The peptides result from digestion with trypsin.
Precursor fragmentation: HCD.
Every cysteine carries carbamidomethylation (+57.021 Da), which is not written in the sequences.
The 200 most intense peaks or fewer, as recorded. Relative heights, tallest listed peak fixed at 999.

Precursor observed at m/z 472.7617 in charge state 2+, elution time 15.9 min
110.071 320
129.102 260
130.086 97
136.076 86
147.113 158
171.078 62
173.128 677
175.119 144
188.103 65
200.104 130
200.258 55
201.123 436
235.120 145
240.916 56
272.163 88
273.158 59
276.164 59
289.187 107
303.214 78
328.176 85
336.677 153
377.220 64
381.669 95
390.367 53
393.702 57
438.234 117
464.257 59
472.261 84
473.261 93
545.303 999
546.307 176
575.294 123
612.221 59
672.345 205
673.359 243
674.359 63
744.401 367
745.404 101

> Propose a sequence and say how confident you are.
SLAQPATTR (secure)

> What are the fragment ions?
545.303 y5+, 173.128 a2+, 201.123 b2+, 744.401 y7+, 673.359 y6+, 546.307 y5+ 13C, 175.119 y1+, 200.104 int(AQ), 745.404 y7+ 13C, 272.163 b3+, 328.176 y6-H2O++, 377.220 y3+, 674.359 y6+ 13C, 273.158 y5++, 464.257 p-NH3++, 276.164 y2+

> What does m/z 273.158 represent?
Peak at m/z 273.158, assigned y5++: the last 5 residues (PATTR), charge 2+.

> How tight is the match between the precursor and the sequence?
Calculated m/z: 472.7616; error: +0.2 ppm.